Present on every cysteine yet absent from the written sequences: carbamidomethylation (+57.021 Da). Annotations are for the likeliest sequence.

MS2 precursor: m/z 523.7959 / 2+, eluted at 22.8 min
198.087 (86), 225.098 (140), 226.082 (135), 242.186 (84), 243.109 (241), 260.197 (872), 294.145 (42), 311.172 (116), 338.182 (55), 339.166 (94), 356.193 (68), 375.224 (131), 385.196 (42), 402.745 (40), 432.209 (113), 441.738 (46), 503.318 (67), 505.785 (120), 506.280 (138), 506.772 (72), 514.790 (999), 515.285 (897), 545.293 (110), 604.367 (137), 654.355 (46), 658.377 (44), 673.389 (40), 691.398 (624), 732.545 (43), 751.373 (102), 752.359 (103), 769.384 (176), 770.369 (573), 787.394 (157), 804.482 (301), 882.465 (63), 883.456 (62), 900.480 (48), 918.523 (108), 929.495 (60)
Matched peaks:
b(2)-H2O	225.098
b(2)-NH3	226.082
y(2)-H2O	242.186
b(2)	243.109
y(2)	260.197
b(3)-H2O	338.182
b(3)-NH3	339.166
b(3)	356.193
y(3)	375.224
b(7)-H2O 2+	385.196
y(7) 2+	402.745
STKD internal	432.209
b(8)-H2O 2+	441.738
y(4)	503.318
prec-H2O 2+	514.790
prec-NH3 2+	515.285
y(5)	604.367
b(6)-H2O	654.355
y(6)-H2O	673.389
y(6)	691.398
b(7)-H2O	769.384
b(7)-NH3	770.369
b(7)	787.394
y(7)	804.482
b(8)-H2O	882.465
b(8)-NH3	883.456
b(8)	900.480
y(8)	918.523
Candidate: QNISTKDLK
Confidence: confident, 99%
Close rivals: none found
Mods: none | Formula: C44H79N13O16 | Precursor mass error: +0.5 ppm | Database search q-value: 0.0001 | Species: Chaetomium thermophilum | Order not fixed by the main ion series: none

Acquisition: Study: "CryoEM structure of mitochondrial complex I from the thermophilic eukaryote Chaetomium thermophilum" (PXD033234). This sample is of Thermochaetoides thermophila origin. Sample conditions: material: purified mitochondrial complex I. For digestion, trypsin was used. Which instrument and fragmentation? Orbitrap Fusion Lumos and HCD.